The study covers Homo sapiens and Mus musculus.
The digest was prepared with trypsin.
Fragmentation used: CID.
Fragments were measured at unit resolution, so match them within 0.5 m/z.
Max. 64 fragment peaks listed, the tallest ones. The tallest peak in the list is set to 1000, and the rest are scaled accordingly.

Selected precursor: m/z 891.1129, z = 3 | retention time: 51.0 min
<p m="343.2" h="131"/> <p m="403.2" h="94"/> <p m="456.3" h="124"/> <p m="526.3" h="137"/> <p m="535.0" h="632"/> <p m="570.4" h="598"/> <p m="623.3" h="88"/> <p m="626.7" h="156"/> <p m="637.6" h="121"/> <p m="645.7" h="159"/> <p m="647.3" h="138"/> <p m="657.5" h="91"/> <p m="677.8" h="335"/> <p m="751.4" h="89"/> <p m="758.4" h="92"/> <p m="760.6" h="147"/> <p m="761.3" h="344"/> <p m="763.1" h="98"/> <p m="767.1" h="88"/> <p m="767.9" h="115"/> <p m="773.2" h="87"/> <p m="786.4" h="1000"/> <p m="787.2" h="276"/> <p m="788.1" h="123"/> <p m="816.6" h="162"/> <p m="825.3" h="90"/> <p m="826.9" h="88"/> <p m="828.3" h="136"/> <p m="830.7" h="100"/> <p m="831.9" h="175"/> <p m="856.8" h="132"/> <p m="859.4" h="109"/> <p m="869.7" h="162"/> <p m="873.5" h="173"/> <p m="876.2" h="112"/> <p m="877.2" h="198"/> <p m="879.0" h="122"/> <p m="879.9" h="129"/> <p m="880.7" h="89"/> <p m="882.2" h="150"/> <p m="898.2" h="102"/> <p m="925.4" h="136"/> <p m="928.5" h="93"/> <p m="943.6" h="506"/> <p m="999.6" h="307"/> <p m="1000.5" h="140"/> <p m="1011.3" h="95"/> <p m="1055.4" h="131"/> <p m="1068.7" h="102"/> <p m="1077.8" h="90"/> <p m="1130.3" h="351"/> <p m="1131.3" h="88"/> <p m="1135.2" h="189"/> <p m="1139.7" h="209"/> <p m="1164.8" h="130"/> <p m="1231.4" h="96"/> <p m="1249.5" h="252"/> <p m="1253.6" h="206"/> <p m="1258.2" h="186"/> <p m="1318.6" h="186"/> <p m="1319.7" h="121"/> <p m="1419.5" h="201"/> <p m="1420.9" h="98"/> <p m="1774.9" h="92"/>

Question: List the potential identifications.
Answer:
  [TMT6plex]-IISGGEPQGALTSTMTHNEDLDR: 99%

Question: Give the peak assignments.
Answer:
- 403.2: y3+
- 647.3: y5+
- 761.3: y6+
- 898.2: y7+
- 999.6: y8+
- 1130.3: y9+
- 1231.4: y10+
- 1318.6: y11+
- 1419.5: y12+
- 767.1: y13++
- 830.7: y15++
- 943.6: y17++
- 1164.8: y22++
- 343.2: b1+
- 456.3: b2+
- 657.5: b5+
- 786.4: b6+
- 535.0: b9++
- 1139.7: b10+
- 570.4: b10++
- 626.7: b11++
- 677.8: b12++
- 1077.8: b19++
- 1135.2: b20++
- 1249.5: b22++
- 1068.7: b9+ or b19-H2O++
- 1000.5: y8+ M+1
- 1131.3: y9+ M+1
- 1319.7: y11+ M+1

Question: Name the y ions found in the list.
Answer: y3, y5, y6, y7, y8, y9, y10, y11, y12, y13, y15, y17 and y22.